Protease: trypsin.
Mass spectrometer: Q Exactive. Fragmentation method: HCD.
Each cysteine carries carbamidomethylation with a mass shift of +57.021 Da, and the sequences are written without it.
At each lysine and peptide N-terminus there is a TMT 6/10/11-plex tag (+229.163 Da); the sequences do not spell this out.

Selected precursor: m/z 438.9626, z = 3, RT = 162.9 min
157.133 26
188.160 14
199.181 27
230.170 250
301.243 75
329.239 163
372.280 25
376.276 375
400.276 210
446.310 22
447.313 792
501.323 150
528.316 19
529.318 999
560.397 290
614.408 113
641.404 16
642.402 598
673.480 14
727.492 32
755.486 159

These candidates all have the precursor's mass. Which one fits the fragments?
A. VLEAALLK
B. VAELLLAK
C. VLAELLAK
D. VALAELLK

B

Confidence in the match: 99%
Fragment assignments: [(529.32, "b3"), (447.31, "y2"), (642.40, "b4"), (376.28, "y1"), (560.40, "y3"), (230.17, "whole tag"), (400.28, "b2"), (329.24, "b1"), (755.49, "b5"), (501.32, "a3"), (614.41, "a4"), (301.24, "a1"), (727.49, "a5"), (372.28, "a2"), (673.48, "y4")]